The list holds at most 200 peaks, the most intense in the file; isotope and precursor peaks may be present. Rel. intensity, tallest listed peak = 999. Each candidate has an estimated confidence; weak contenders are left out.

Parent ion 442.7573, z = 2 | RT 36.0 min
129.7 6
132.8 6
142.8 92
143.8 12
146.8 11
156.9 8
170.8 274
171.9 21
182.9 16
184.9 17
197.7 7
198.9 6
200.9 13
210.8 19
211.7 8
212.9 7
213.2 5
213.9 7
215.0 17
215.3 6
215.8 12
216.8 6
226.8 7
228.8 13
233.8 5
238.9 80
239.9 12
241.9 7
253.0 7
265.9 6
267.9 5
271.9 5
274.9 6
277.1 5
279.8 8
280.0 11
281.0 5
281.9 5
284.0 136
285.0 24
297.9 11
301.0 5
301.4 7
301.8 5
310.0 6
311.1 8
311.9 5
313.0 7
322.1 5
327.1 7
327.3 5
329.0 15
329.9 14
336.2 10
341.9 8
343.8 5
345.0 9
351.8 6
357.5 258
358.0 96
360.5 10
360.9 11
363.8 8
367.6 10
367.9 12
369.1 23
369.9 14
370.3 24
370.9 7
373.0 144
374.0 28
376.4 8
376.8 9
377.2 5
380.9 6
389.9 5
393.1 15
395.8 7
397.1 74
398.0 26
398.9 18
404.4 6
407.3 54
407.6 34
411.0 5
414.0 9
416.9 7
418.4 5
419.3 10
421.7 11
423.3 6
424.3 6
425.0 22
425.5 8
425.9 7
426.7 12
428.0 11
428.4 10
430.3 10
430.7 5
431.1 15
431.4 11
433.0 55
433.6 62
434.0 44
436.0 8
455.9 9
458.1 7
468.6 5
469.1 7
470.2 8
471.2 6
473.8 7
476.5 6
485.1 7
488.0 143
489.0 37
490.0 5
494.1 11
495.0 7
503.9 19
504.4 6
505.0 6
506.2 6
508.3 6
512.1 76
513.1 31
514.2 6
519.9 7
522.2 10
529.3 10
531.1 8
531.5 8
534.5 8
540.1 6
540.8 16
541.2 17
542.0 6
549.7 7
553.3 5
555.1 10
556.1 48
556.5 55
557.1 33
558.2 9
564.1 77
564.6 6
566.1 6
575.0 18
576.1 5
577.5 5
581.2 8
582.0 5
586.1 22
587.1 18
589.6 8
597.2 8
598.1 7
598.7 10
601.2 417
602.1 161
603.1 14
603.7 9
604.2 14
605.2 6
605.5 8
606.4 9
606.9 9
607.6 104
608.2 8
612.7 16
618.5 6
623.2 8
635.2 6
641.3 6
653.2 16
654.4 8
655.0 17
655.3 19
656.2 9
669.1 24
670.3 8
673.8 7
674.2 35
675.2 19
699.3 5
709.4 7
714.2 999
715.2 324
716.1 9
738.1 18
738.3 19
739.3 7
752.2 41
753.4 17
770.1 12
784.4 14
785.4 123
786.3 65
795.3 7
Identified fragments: 142.8 [a2+], 170.8 [b2+], 284.0 [b3+], 357.5 [y6++], 369.1 [a4+], 373.0 [y3+], 374.0 [y3+ isotope], 397.1 [b4+], 398.0 [b4+ isotope], 433.6 [precursor-H2O++], 488.0 [y4+], 489.0 [y4+ isotope], 512.1 [b5+], 513.1 [b5+ isotope], 601.2 [y5+], 602.1 [y5+ isotope], 714.2 [y6+], 715.2 [y6+ isotope], 785.4 [y7+], 786.3 [y7+ isotope]
Putative peptide: VAILDPEK
Match confidence: 99%
Modifications: none
Elemental formula: C40H69N9O13
Calculated monoisotopic mass: 883.5015 Da
Error: -1.6 ppm
Share of listed intensity explained: 60%
Bond coverage: 5 of 7
Measured neutral mass: 883.500 Da
Stretches of unproven order: P6-K8

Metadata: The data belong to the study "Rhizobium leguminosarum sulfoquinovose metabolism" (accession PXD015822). This sample is of Rhizobium cf. leguminosarum origin. Experimental condition: material: whole cell lysate; treatment: sulfoquinovose. enzyme=trypsin. Fragmentation: CID; instrument: LTQ Orbitrap Elite. Expect fragment mass errors of up to 0.5 m/z.